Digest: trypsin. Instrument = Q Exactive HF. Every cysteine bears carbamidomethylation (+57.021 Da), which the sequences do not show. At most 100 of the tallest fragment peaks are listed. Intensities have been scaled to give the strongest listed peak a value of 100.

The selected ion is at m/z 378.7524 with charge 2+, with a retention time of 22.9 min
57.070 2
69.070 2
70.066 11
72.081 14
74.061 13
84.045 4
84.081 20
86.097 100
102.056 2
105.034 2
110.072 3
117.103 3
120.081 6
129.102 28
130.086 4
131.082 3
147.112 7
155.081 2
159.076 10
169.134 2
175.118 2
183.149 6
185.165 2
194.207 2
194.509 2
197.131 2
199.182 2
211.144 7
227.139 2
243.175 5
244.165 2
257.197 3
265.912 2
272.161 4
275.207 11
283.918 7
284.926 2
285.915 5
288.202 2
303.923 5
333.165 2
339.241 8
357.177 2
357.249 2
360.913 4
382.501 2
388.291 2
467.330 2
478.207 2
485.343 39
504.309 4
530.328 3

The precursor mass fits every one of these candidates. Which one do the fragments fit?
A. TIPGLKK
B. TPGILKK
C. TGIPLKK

Candidate C. Matching the b and y ions to the spectrum gives 3 for A, 3 for B and 7 for C.

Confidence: firm
Assignments:
70.066: imm(P)
74.061: a1
84.081: imm(K-NH3)
86.097: imm(L/I)
129.102: y1-H2O
130.086: y1-NH3
131.082: a2
147.112: y1
159.076: b2
183.149: internal IP-CO
211.144: internal IP
243.175: y4++
244.165: a3
257.197: y2-H2O
272.161: b3
275.207: y2
339.241: internal PLK
388.291: y3
467.330: y4-H2O
485.343: y4